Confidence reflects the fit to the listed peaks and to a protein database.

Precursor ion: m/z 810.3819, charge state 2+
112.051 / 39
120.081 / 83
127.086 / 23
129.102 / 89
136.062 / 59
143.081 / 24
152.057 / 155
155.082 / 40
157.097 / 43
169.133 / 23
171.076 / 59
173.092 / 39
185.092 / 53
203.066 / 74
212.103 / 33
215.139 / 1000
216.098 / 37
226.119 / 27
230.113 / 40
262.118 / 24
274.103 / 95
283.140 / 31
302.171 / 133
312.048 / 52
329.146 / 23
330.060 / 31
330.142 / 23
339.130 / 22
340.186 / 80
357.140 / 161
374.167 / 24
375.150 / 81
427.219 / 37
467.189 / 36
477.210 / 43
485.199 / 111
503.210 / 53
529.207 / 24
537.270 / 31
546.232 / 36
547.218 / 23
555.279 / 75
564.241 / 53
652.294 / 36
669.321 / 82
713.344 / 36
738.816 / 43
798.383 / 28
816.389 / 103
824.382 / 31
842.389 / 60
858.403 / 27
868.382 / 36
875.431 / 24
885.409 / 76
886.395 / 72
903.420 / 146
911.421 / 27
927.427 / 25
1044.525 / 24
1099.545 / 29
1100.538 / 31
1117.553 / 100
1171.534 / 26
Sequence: SDATQPLESQNFSPV
How sure: high
PTMs: none; Molecular formula: C69H106N18O27; Bonds covered: 8 of 14; From protein: Alpha-aminoadipic semialdehyde synthase, mitochondrial (AASS, Q9UDR5); Taxon: Homo sapiens
Peak annotations:
m/z 120.081: immonium F
m/z 155.082: int. AT-H2O
m/z 157.097: int. SP-CO
m/z 173.092: int. AT
m/z 185.092: int. SP
m/z 203.066: b2
m/z 212.103: int. TQ-H2O
m/z 215.139: y2
m/z 216.098: int. SQ
m/z 226.119: int. QP
m/z 230.113: int. TQ
m/z 262.118: int. NF
m/z 274.103: b3
m/z 302.171: y3
m/z 330.142: int. SQN
m/z 340.186: int. PLE
m/z 357.140: b4-H2O
m/z 375.150: b4
m/z 427.219: int. PLES
m/z 477.210: int. SQNF
m/z 485.199: b5-H2O
m/z 503.210: b5
m/z 555.279: int. PLESQ
m/z 669.321: int. PLESQN
m/z 713.344: b7
m/z 824.382: b8-H2O
m/z 842.389: b8
m/z 1099.545: y10-H2O
m/z 1117.553: y10

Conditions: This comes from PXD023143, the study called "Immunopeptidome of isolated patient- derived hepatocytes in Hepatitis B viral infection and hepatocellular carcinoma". Source species: Homo sapiens. These peptides were analyzed without prior protease digestion. Precursors were fragmented using HCD; instrument: Orbitrap Fusion Lumos.